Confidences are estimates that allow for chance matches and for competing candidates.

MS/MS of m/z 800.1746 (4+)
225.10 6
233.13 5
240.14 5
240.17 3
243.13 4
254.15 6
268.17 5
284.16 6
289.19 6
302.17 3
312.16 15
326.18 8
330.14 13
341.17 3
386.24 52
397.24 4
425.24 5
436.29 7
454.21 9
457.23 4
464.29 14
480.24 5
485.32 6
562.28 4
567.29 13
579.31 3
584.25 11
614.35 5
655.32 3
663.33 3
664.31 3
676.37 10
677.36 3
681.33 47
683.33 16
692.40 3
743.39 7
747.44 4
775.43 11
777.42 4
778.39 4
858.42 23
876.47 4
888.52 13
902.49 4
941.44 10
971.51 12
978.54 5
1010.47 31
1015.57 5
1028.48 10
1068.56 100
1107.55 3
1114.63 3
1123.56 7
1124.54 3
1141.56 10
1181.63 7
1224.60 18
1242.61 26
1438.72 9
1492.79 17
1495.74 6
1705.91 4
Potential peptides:
1. SHTQINPYSITPVGPLPDVLPLDEEVPAAK 99%
Formula: C145H229N35O46
Mass error: +1.2 ppm
Explained intensity: 82%
Protein match: GST C-terminal domain-containing protein (BJF96_g2439, A0A2J8DIH4)
Position in protein: 314-343
Organism: Verticillium dahliae
Residues the ladder does not order: S1-H2, T3-Q4, P12-V13, P15-L16, P17-V19, A28-K30
Explained peaks: 1068.56 [y10]; 386.24 [y4]; 681.33 [b6]; 1010.47 [b9-H2O]; 1242.61 [b11]; 858.42 [y8]; 1224.60 [b11-H2O]; 1492.79 [y14]; 683.33 [int. PLDEEV]; 312.16 [int. PDV]; 464.29 [int. PVGPL]; 567.29 [b5]; 971.51 [y9]; 584.25 [int. PLDEE]; 1028.48 [b9]; 941.44 [b8]; 1141.56 [b10]; 454.21 [b4]; 1438.72 [b13]; 1181.63 [y11]; 743.39 [y7]; 1123.56 [b10-H2O]; 1495.74 [b14]; 485.32 [y5]; 284.16 [int. SIT-H2O]; 225.10 [b2]; 254.15 [int. PVG]; 289.19 [y3]; 978.54 [y19²⁺]; 425.24 [int. LPDV]; 614.35 [y6]; 240.14 [int. PAA]; 268.17 [int. GPL]; 562.28 [b10-H2O²⁺]; 778.39 [b7]; 1705.91 [b16]; 341.17 [b6²⁺]; 663.33 [b6-H2O]; 664.31 [b6-NH3]; 1124.54 [b10-NH3]; 302.17 [int. SIT]

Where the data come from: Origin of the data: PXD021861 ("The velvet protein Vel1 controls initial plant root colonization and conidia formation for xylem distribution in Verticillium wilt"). The sample was sourced from Verticillium dahliae JR2. Recorded for this sample: strain: JR2; material: mycelium; medium: potato dextrose medium; time: 72 h growth; extract: GFP-Trap affinity pull-down. Digestion of the proteins employed trypsin. Acquisition was done on Q Exactive HF. Fragment m/z values are singly charged equivalents where a charge could be assigned, and as recorded otherwise.